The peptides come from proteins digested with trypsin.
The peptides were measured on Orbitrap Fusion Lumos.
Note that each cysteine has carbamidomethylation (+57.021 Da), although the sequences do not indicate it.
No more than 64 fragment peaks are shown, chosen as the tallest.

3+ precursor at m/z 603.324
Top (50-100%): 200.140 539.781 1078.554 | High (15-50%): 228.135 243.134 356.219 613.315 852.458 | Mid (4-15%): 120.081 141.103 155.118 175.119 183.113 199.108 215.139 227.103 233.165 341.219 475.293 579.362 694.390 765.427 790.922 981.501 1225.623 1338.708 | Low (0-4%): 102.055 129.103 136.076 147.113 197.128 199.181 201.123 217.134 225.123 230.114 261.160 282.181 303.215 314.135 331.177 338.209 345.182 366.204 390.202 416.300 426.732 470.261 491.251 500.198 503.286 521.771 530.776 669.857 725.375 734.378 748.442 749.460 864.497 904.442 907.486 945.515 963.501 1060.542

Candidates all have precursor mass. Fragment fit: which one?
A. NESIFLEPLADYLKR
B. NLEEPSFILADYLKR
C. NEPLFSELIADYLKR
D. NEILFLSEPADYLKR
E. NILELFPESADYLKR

Pick E, NILELFPESADYLKR. The number of matched b and y ions is 6 for A, 8 for B, 6 for C, 11 for D and 21 for E.

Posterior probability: 99%
Annotated peaks: 102.06 imm(E); 120.08 imm(F); 136.08 imm(Y); 175.12 y1; 199.11 int PE-CO; 200.14 a2; 215.14 int LE-CO; 225.12 int LE-H2O; 227.10 int PE; 228.14 b2; 233.17 int LF-CO; 243.13 int LE; 261.16 int LF; 303.22 y2; 314.14 int PES; 338.21 int ILE-H2O; 341.22 b3; 356.22 int ILE; 390.20 int ELF; 416.30 y3; 426.73 y7++; 470.26 b4; 491.25 y8++; 500.20 int PESAD; 503.29 int LELF; 530.78 y9-H2O++; 539.78 y9++; 579.36 y4; 613.32 y10++; 669.86 y11++; 694.39 y5; 725.38 y12-H2O++; 734.38 y12++; 765.43 y6; 790.92 y13++; 852.46 y7; 981.50 y8; 1060.54 y9-H2O; 1078.55 y9; 1225.62 y10; 1338.71 y11